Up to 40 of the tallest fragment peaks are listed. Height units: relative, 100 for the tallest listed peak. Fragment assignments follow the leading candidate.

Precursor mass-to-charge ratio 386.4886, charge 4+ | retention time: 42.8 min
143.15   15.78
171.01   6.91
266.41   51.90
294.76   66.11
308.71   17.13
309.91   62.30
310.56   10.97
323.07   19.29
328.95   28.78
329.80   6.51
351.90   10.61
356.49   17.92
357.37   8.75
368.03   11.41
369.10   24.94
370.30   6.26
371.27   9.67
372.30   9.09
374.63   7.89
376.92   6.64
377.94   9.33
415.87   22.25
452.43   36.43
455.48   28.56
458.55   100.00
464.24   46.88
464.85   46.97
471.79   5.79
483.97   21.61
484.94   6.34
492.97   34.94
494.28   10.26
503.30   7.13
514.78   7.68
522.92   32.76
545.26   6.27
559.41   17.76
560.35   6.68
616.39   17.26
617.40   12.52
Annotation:
m/z 464.24: y8(2+)
m/z 309.91: y8(3+)
m/z 492.97: y9(2+) +G
m/z 458.55: y12(3+) +KFI
m/z 171.01: b2 +GI
m/z 559.41: b5 +KFI
m/z 616.39: b6 +G
m/z 308.71: b6(2+)
m/z 483.97: y9-H2O(2+)
m/z 143.15: a2
m/z 415.87: y7(2+) or y11(3+)
m/z 560.35: b5 M+1
Peptide candidates:
1) GIKFIGPSAEVIRR, probability 90%
Explained intensity: 42%
Backbone bonds with an ion: 3 of 13
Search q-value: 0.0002
Observed mass: 1541.925 Da
Order not fixed by the main ion series: G1-I2, K3-I5, P7-R14

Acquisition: Cells washed in phosphate buffer, sonicated, proteins precipitated with 2D Clean-Up kit, resuspended in urea buffer; label-free LC-MS/MS on Orbitrap Fusion. Proteolysis was carried out with trypsin. The instrument in this experiment was Orbitrap Fusion; ions were fragmented by CID. Expect fragment mass errors of up to 0.5 m/z.